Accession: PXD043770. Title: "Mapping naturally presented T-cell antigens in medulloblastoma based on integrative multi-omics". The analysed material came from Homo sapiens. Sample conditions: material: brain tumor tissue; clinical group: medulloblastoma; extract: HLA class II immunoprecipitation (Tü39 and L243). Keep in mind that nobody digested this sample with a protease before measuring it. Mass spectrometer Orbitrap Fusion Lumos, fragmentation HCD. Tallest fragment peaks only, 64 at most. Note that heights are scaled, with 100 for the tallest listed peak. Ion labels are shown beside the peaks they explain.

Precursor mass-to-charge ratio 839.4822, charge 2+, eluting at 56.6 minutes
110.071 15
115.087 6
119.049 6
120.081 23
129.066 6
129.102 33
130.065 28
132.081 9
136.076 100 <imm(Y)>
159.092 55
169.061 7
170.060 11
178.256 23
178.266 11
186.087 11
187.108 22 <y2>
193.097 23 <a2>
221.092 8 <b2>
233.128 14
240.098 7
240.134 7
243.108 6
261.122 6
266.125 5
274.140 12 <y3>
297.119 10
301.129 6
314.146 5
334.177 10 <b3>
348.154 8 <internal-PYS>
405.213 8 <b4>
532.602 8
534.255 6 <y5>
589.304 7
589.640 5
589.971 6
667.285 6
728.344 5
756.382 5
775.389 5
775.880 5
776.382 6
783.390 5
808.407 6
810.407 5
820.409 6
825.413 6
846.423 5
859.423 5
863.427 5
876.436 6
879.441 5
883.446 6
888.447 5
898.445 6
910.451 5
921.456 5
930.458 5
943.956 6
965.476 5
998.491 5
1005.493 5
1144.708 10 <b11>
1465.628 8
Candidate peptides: {"GYLAITKKVAVPYSPA": "90%"}
Elemental formula: C80H128N18O21 | Theoretical neutral mass: 1676.9501 Da | Error: -0.2 ppm | Explained intensity: 30% | Bond coverage: 6 of 15 | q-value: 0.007 | Organism: Homo sapiens | Stretches of unproven order: G1-Y2, I5-V11, P12-Y13, P15-A16